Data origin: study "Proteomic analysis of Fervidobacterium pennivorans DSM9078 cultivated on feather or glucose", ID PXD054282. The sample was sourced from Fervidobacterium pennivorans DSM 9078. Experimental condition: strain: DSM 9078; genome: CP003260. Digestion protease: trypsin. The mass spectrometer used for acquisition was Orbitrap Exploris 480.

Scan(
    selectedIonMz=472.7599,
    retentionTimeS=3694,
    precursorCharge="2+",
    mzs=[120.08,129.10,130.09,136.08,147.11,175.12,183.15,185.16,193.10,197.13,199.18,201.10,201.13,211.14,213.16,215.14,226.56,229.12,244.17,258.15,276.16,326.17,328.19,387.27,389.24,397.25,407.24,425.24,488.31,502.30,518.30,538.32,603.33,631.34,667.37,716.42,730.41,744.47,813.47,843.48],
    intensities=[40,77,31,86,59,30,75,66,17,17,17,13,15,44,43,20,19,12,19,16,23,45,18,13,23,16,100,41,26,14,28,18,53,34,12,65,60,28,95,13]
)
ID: MPLDVLEK
Confidence in the match: high
Calculated mass: 943.5049 Da
Precursor error: +0.4 ppm
Share of listed intensity explained: 50%
Bond coverage: 7 of 7
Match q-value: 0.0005
From protein: Acetamidase/formamidase (Ferpe_0150, H9U9W0)
Taxon: Fervidobacterium pennivorans
Peak identities: y1 at 147.11, y2 at 276.16, y3 at 389.24, y4 at 488.31, y5 at 603.33, y6 at 716.42, y7 at 813.47, y7^2+ at 407.24, y1-H2O at 129.10, y1-NH3 at 130.09, y2-H2O at 258.15, a2 at 201.10, int(PLD) at 326.17, int(LDV) at 328.19, int(PLDV) at 425.24, int(PLDVL) at 538.32, int(PLDVLE) at 667.37
Apparently also in the isolation window: VLVEDVLR (2+), giving y1 at 175.12, b2 at 213.16, y3 at 387.27, y4 at 502.30, y5 at 631.34, y6 at 730.41